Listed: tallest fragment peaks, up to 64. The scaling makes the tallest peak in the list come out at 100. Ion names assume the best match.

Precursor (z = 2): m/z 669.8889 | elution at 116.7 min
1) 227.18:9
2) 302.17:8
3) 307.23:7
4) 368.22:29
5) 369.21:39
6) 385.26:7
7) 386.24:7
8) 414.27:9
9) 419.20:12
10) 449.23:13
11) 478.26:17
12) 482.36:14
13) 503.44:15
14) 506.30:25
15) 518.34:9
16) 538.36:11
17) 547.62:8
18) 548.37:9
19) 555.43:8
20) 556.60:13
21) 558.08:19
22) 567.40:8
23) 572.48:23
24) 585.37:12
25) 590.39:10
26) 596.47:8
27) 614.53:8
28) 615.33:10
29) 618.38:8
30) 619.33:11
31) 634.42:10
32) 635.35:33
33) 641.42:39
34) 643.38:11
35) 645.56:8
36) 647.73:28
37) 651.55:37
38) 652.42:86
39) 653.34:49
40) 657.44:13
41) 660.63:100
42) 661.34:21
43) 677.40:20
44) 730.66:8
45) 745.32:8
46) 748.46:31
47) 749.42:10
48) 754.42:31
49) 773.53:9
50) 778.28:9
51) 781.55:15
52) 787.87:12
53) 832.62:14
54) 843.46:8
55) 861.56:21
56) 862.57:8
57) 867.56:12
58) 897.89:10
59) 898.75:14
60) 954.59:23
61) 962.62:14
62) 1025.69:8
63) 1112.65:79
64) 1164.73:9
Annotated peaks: 478.26 y4, 641.42 y5, 754.42 y6, 867.56 y7, 954.59 y8, 1025.69 y9, 1112.65 y10, 227.18 b2, 385.26 b4, 585.37 b6, 861.56 b8, 962.62 b9, 567.40 b6-H2O, 843.46 b8-H2O, 1164.73 a11, 660.63 precursor-H2O^2, 862.57 b8 13C
Peptide candidates:
#1 LISASLLYTVMK (confident)
Chemical formula: C62H107N13O17S | Calculated monoisotopic mass: 1337.7629 Da | Mass error: +0.3 ppm | From protein: Nitrate reductase alpha chain (narG, P42175) | Position in protein: 173-184 | Precursor neutral mass: 1337.763 Da

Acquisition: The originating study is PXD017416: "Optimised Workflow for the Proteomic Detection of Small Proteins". The material is from Bacillus subtilis subsp. subtilis str. 168. Sample conditions: strain: 168 trp+; material: cells; extract: trypsin digest; method: LTQ Orbitrap Elite, CID. Digest: trypsin. These are CID spectra. Fragment tolerance: 0.5 m/z.